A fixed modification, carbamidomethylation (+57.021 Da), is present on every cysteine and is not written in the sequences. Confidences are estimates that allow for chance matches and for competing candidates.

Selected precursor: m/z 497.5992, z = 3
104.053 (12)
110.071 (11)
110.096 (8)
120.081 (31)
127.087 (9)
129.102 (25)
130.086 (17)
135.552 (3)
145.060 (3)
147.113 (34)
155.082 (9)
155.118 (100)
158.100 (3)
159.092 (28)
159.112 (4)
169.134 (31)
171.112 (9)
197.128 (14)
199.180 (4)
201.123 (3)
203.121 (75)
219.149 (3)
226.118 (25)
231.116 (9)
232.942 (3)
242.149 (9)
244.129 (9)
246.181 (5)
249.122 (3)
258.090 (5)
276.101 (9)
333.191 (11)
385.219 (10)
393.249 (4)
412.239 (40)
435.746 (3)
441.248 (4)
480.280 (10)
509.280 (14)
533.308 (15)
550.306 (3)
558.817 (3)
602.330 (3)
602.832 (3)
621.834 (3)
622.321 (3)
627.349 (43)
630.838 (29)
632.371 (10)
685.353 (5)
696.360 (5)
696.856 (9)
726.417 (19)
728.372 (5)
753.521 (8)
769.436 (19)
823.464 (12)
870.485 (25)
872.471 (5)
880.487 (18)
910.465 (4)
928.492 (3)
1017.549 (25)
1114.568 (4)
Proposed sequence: VMGSVFTHVSLWK (secure, 99%)
Formula: C70H107N17O17S; Error: +0.4 ppm; Share of listed intensity explained: 55%; Backbone bonds with an ion: 11 of 12; Protein's organism: Nezara viridula; Observed mass: 1489.776 Da; Order taken from the database: S10-L11
What each peak is:
147.11 → y1
333.19 → y2
533.31 → y4
632.37 → y5
769.44 → y6
385.22 → y6²⁺
870.49 → y7
435.75 → y7²⁺
1017.55 → y8
509.28 → y8²⁺
558.82 → y9²⁺
602.33 → y10²⁺
630.84 → y11²⁺
696.36 → y12²⁺
231.12 → b2
129.10 → y1-H2O
130.09 → y1-NH3
550.31 → y9-NH3²⁺
621.83 → y11-H2O²⁺
622.32 → y11-NH3²⁺
203.12 → a2
145.06 → internal GS
201.12 → internal SL
226.12 → internal GSV-H2O
244.13 → internal GSV
249.12 → internal FT
258.09 → internal MGS-H2O
276.10 → internal MGS
104.05 → Imm-M
110.07 → Imm-H
120.08 → Imm-F
159.09 → Imm-W
602.83 → y10²⁺ 13C

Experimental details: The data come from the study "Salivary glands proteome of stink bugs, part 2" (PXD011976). Taxonomy: Nezara viridula. Experimental condition: material: salivary glands; sex and stage: mature female; extract: soluble protein extract, trypsin digest. The protease here was trypsin. Which instrument? Q Exactive Plus.